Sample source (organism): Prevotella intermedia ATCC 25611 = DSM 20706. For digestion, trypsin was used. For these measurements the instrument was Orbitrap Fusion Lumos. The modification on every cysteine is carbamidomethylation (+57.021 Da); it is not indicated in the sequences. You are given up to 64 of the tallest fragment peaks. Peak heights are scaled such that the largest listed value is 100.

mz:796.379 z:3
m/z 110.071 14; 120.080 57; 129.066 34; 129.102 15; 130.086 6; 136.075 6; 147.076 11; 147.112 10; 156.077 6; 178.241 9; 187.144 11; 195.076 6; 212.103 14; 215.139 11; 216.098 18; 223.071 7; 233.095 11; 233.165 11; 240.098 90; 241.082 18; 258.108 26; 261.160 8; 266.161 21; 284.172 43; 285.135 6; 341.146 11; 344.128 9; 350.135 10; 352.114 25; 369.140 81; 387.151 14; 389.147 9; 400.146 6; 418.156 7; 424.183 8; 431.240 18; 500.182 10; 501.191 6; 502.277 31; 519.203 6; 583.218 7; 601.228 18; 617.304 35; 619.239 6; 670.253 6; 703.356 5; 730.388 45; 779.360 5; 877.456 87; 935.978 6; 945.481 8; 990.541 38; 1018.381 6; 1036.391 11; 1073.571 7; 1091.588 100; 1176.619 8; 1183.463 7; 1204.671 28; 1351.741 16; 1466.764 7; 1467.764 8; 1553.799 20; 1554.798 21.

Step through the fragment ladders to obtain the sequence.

The 3+ precursor at m/z 796.379 corresponds to a neutral mass of 2386.115 Da.

y series, reading in from the C-terminus, initial value water plus a proton (19.018):
y1 147.112: +128.094 = K
y2 284.172: +137.060 = H
y3 431.240: +147.068 = F
y4 502.277: +71.037 = A
y5 617.304: +115.027 = D
y6 730.388: +113.084 = L/I
y7 877.456: +147.068 = F
y8 990.541: +113.085 = L/I
y9 1091.588: +101.047 = T
y10 1204.671: +113.083 = L/I
y11 1351.741: +147.070 = F
y12 1466.764: +115.023 = D
y13 1553.799: +87.035 = S
Mass difference, last y ion to MH+: 833.32 = a gap, left open

b fragments, read from the N-terminus, starting with one proton (1.007):
b2 258.108: +257.101 = possibly A + W, or C(+57.02) + P, or E + Q (order not shown)
b3 387.151: +129.043 = E
b5 619.239: +232.088 = possibly M + T (order not shown)
b? 1036.391: +417.152 = a gap, left open
b? 1183.463: +147.072 = F

The complement of y 1553.799 lies 215.09 from b 619.239: possibly N + T, or Q + S (order not shown)

Reading, N- to C-terminus: [gap 257.101]E[gap 232.088][gap 215.09]SDFLTLFLDAFHK (unresolved stretches are given as masses). L is written for L/I.

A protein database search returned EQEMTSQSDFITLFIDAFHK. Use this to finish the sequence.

EQ accounts for the 257.101 gap (calc. 257.101).
MT accounts for the 232.088 gap (calc. 232.088).
SQ accounts for the 215.09 gap (calc. 215.091).
Total: 2386.115 Da calculated, 2386.115 Da from the precursor.

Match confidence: confident
Labelled peaks: y1 (147.112), y2 (284.172), y3 (431.240), y4 (502.277), y5 (617.304), y6 (730.388), y7 (877.456), y8 (990.541), y9 (1091.588), y10 (1204.671), y11 (1351.741), y12 (1466.764), y13 (1553.799), b2 (258.108), b3 (387.151), b5 (619.239), b9 (1036.391), b10 (1183.463), y1-H2O (129.102), y1-NH3 (130.086), y2-H2O (266.161), y9-H2O (1073.571), b2-H2O (240.098), b2-NH3 (241.082), b3-H2O (369.140), b4-H2O (500.182), b5-H2O (601.228), b9-H2O (1018.381), internal IT-CO (187.144), internal IT (215.139), internal SQ (216.098), internal MT (233.095), internal FI-CO (233.165), internal FI (261.160), internal FH (285.135), internal SDF (350.135), internal QEM (389.147), internal SQSD (418.156), immonium H (110.071), immonium F (120.080), y12+i (1467.764), y13+i (1554.798)